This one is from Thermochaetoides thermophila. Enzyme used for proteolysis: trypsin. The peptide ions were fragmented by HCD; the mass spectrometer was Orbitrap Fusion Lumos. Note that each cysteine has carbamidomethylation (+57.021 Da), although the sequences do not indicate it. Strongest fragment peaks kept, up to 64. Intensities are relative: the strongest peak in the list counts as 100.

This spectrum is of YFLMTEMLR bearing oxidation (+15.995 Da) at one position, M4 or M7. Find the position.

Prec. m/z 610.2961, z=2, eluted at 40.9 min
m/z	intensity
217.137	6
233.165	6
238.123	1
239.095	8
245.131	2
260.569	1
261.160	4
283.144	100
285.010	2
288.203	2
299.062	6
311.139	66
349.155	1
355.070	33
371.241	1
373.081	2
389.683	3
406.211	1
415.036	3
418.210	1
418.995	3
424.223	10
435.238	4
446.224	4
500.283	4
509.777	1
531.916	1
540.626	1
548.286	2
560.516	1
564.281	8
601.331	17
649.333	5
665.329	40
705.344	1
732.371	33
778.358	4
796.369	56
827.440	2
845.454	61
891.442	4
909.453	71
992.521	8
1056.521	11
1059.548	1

The signal assigned to y3+ at 435.238, y4+ at 564.281 and y5+ at 665.329 is compatible with M7 and not with M4. site: M7 | peptide: YFLMTEM[+15.9949]LR.

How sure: 0.99
Ions assigned:
  217.137 internal LM-CO
  233.165 internal FL-CO
  245.131 internal LM
  261.160 internal FL
  283.144 a2+
  288.203 y2+
  311.139 b2+
  371.241 y3-CH4SO+
  389.683 y6-H2O++
  406.211 b3-H2O+
  418.210 y3-NH3+
  424.223 b3+
  435.238 y3+
  446.224 y7-H2O++
  500.283 y4-CH4SO+
  564.281 y4+
  601.331 y5-CH4SO+
  665.329 y5+
  732.371 y6-CH4SO+
  778.358 y6-H2O+
  796.369 y6+
  845.454 y7-CH4SO+
  891.442 y7-H2O+
  909.453 y7+
  992.521 y8-CH4SO+
  1056.521 y8+